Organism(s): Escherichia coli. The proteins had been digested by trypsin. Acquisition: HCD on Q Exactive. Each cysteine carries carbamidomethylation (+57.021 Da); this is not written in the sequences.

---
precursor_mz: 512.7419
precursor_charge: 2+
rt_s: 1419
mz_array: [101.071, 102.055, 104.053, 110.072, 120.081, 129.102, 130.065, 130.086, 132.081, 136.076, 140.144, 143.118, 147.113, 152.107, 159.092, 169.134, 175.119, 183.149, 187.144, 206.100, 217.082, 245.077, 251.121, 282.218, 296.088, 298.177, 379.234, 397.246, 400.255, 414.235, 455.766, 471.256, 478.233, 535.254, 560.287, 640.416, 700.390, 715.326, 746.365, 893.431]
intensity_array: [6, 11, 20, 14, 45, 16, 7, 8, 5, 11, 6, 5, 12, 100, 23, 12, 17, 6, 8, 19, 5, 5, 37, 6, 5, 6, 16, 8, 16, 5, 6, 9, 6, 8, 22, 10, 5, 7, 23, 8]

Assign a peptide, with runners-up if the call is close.
MFWCK[Crotonyl]GK
Certainty: 99%
Runners-up: none

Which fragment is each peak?
104.05,imm. M
120.08,imm. F
129.10,y(1)-18
130.09,y(1)-17
147.11,y(1)
159.09,imm. W
251.12,a(2)
400.26,y(3)
560.29,y(4)
746.37,y(5)
893.43,y(6)

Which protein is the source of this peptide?
Arabinose 5-phosphate isomerase KdsD (kdsD, Q8X9J0), residues 45 to 51.

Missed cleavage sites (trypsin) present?
Count: 0.

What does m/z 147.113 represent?
That's y(1) at m/z 147.113, in other words the last residue (K), charge 1+.

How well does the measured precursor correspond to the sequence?
+2.2 ppm, based on a calculated m/z of 512.7408.